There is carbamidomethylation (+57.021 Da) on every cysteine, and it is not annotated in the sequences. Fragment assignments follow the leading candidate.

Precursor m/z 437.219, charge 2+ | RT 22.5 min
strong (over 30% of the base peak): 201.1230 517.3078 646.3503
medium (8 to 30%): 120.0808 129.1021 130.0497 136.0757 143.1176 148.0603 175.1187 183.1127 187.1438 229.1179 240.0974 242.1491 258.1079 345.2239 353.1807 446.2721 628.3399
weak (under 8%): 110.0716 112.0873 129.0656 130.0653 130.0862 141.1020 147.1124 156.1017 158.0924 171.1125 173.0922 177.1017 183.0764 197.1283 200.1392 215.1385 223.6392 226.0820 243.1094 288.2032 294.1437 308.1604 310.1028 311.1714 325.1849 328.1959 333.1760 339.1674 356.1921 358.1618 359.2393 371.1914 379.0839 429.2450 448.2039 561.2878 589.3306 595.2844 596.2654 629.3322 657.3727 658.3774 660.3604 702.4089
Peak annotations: 148.0603 -> y1 +E; 258.1079 -> b2 +EQ; 371.1914 -> b3 +I; 130.0497 -> y1-18; 358.1618 -> y3-17; 240.0974 -> b2-18; 353.1807 -> b3-18; 595.2844 -> b5-18; 596.2654 -> b5-17
Putative peptide: EQIQNIE [0.75]

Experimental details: Cleaved with trypsin. Precursors were fragmented using HCD; instrument: Q Exactive.